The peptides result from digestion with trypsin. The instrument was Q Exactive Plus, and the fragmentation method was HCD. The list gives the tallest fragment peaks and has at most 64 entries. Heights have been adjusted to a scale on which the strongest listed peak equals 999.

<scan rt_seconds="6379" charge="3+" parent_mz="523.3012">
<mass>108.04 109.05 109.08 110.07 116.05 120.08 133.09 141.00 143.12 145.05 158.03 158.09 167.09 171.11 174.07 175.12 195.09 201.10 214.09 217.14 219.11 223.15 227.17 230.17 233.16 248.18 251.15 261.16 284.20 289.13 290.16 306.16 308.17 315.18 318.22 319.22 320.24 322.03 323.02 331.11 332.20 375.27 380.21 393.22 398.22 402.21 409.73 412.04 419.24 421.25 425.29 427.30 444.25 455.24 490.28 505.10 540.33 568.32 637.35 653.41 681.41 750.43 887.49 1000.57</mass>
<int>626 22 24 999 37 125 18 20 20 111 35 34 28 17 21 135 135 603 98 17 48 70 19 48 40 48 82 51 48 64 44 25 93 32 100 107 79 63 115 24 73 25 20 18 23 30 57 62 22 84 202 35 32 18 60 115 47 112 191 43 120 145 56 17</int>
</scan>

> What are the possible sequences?
HGLLFLHLFALMR
Certainty: high

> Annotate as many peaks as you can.
110.07 is imm(H), 637.35 is y5, 750.43 is y6, 175.12 is y1, 195.09 is b2, 120.08 is imm(F), 681.41 is b6, 568.32 is b5, 308.17 is b3, 421.25 is b4, 251.15 is internal LH, 332.20 is internal LFA, 223.15 is internal LH-CO, 289.13 is y2-NH3, 490.28 is y4, 409.73 is b7++, 887.49 is y7, 261.16 is internal LF, 284.20 is internal GLL, 219.11 is internal FA, 540.33 is a5, 290.16 is b3-H2O, 653.41 is a6, 233.16 is internal LF-CO, 158.09 is y1-NH3, 444.25 is y7++, 402.21 is y3-NH3, 167.09 is a2, 306.16 is y2, 398.22 is internal FLH, 419.24 is y3, 143.12 is internal GL-CO, 227.17 is internal LL, 171.11 is internal GL, 1000.57 is y8

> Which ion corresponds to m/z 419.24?
Assignment for m/z 419.24: y3, i.e. the last 3 residues (LMR), charge 1+.